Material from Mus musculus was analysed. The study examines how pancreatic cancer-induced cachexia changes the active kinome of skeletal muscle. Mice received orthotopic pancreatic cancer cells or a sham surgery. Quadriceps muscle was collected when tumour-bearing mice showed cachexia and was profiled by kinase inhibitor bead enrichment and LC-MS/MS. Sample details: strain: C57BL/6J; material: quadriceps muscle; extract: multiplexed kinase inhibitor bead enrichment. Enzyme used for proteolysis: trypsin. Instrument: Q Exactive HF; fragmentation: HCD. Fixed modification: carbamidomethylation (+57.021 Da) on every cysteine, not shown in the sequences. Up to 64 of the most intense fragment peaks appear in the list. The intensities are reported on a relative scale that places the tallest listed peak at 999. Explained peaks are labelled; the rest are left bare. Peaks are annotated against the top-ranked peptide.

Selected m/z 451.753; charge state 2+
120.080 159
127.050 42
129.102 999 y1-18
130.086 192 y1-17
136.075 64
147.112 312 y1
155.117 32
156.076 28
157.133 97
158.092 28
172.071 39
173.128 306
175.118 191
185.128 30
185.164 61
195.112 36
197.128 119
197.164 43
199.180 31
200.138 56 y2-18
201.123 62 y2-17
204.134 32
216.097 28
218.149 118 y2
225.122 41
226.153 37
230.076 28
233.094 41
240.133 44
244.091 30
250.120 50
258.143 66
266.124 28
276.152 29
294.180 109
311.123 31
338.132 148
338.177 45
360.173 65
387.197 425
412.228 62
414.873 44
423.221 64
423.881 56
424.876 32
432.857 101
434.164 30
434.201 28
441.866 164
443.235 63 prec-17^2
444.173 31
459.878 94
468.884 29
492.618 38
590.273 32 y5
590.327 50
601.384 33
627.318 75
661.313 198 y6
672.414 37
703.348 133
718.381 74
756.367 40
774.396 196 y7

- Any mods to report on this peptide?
  No.

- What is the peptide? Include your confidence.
  KLANEEAK (0.90)

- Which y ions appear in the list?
  y1, y2, y5, y6 and y7.

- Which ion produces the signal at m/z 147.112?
  The annotation at m/z 147.112 is y1, which stands for the last residue (K), charge 1+.

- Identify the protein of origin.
  Nebulin (Neb, A0A571BF58), residues 2997 to 3004.

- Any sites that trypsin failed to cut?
  1 (after K1).